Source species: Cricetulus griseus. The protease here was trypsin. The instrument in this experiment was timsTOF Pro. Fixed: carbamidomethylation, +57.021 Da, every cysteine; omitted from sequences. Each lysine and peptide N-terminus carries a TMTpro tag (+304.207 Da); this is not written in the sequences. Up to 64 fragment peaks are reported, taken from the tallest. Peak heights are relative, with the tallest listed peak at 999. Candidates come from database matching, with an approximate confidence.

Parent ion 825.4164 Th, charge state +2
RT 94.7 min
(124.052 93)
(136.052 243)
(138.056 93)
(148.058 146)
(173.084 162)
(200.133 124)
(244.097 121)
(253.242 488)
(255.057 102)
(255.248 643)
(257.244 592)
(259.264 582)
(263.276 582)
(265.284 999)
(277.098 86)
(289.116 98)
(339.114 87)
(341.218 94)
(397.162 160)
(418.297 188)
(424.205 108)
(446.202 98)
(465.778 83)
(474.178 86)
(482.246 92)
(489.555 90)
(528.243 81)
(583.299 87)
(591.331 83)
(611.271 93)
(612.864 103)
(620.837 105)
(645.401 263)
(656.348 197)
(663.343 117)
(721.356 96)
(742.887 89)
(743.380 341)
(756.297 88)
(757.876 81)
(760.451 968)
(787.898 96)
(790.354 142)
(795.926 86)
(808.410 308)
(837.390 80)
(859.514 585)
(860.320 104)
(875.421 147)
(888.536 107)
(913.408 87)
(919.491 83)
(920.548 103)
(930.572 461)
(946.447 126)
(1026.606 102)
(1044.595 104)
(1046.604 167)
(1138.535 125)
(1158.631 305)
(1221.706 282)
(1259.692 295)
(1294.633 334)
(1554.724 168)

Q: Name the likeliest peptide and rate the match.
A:
  LVQDVANNTNEE [99%]

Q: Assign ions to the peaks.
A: {"760.451": "b4", "859.514": "b5", "930.572": "b6", "1158.631": "b8", "1259.692": "b9", "418.297": "b1", "148.058": "y1", "1044.595": "b7", "1026.606": "b7-H2O", "474.178": "y4-H2O", "277.098": "y2"}

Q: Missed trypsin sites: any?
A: None were missed.